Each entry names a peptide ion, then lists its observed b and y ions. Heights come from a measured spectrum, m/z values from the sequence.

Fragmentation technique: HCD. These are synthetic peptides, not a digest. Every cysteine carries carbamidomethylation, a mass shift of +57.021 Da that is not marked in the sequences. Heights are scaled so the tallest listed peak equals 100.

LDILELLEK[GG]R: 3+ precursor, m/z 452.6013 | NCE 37
175.119 30 y1
229.118 63 b2
330.195 2 y4²⁺
342.202 44 b3
386.737 2 y5²⁺
417.257 63 y2
455.286 6 b4
546.299 100 y3
584.329 11 b5
659.383 92 y4
697.413 2 b6
772.468 62 y5
901.510 56 y6
1014.594 25 y7

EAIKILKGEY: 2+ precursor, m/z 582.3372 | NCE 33
182.081 59 y1
201.087 81 b2
311.124 2 y2
314.171 16 b3
368.145 7 y3
425.755 38 y7²⁺
427.279 5 b8²⁺
442.266 11 b4
482.297 22 y8²⁺
491.800 37 b9²⁺
496.240 69 y4
517.816 18 y9²⁺
555.350 30 b5
609.324 66 y5
668.434 22 b6
722.408 79 y6
796.529 5 b7
850.503 100 y7
853.551 9 b8
963.587 20 y8
982.593 7 b9
1034.625 3 y9

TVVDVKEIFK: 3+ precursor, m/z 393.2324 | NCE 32
147.113 65 y1
201.123 54 b2
204.136 8 y3²⁺
294.181 62 y2
300.192 2 b3
332.705 13 y5²⁺
382.239 54 y6²⁺
407.265 31 y3
415.219 5 b4
439.753 44 y7²⁺
489.287 40 y8²⁺
536.308 83 y4
664.403 100 y5
763.471 45 y6
878.498 80 y7
977.567 6 y8

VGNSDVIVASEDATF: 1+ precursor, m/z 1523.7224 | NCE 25
473.199 26 b5
572.267 28 b6
685.352 81 b7
784.420 100 b8
839.378 46 y8
855.457 71 b9
952.462 26 y9
1186.559 35 b12
1257.596 37 b13
1358.643 28 b14

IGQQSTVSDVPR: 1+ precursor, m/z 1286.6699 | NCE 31
175.119 7 y1
272.172 31 y2
371.240 100 y3
427.230 3 b4
486.267 3 y4
573.299 3 y5
615.310 1 b6
672.367 3 y6
714.378 5 b7
773.415 3 y7
860.447 3 y8
916.437 9 b9
988.506 1 y9
1015.505 6 b10
1116.564 2 y10
1173.586 2 y11

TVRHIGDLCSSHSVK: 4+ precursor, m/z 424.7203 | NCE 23
147.113 31 y1
201.123 46 b2
247.645 15 b4²⁺
304.187 15 b5²⁺
332.698 15 b6²⁺
333.213 8 y3
390.212 46 b7²⁺
401.533 38 y11³⁺
402.687 8 y7²⁺
446.754 15 b8²⁺
455.223 8 b12³⁺
459.229 23 y8²⁺
470.272 23 y4
484.233 31 b13³⁺
494.283 85 b4
516.743 23 y9²⁺
517.256 31 b14³⁺
526.769 15 b9²⁺
532.275 15 y14³⁺
545.253 100 y10²⁺
557.304 8 y5
601.795 15 y11²⁺
644.336 23 y6
804.367 8 y7

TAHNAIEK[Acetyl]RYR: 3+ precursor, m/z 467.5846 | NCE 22
173.092 14 b2
310.151 14 b3
332.698 36 y4²⁺
424.194 3 b4
453.761 6 y6²⁺
489.280 17 y7²⁺
495.231 3 b5
546.301 78 y8²⁺
614.831 100 y9²⁺
650.349 6 y10²⁺
737.358 8 b7

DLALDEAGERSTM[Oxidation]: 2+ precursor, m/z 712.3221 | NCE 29
166.053 16 y1
229.118 70 b2
267.101 6 y2
300.155 100 b3
354.133 3 y3
413.239 9 b4
506.206 2 y9²⁺
510.234 13 y4
528.266 5 b5
562.748 5 y10²⁺
598.267 3 y11²⁺
639.277 8 y5
657.309 5 b6
696.298 57 y6
728.346 3 b7
767.335 40 y7
896.378 35 y8
1011.405 85 y9
1070.511 6 b10
1124.489 32 y10
1157.543 3 b11
1195.526 14 y11
1258.591 6 b12